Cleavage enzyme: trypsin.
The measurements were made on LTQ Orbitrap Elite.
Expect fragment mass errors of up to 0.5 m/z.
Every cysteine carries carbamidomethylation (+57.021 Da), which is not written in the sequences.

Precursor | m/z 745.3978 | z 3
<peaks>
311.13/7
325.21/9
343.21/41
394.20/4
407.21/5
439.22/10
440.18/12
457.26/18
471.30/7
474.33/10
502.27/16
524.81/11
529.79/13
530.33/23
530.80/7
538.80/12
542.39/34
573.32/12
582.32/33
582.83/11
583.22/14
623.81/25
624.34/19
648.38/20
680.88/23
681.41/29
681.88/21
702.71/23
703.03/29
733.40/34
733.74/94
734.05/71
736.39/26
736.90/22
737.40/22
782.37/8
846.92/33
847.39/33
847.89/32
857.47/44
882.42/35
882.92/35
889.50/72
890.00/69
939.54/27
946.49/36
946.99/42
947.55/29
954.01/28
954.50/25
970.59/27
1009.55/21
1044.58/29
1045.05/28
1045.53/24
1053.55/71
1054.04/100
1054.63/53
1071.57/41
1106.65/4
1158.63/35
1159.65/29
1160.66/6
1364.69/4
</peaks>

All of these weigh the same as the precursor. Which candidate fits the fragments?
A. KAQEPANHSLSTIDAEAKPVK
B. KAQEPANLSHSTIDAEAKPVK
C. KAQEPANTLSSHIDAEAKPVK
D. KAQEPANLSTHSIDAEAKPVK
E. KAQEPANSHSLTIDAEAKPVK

Result: B, KAQEPANLSHSTIDAEAKPVK. Series b and y, matched ions: 18 for A, 20 for B, 14 for C, 17 for D and 16 for E.

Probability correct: 99%
Fragment annotation: b3-17 = 311.13, y3-18 = 325.21, y3 = 343.21, b4-18 = 439.22, b4-17 = 440.18, b4 = 457.26, y4 = 471.30, b10-18^2 = 529.79, b10^2 = 538.80, y5 = 542.39, b11-18^2 = 573.32, b11^2 = 582.32, b12-18^2 = 623.81, y12^2 = 648.38, y20^3 = 703.03, b15^2 = 782.37, b16^2 = 846.92, y8 = 857.47, b17^2 = 882.92, y17^2 = 889.50, b9 = 939.54, b18^2 = 946.49, y18^2 = 954.01, y9 = 970.59, b20^2 or y20-18^2 = 1044.58, y20^2 = 1054.04, y10 = 1071.57, y11 = 1158.63, y11 iso1 = 1159.65, y13-18 = 1364.69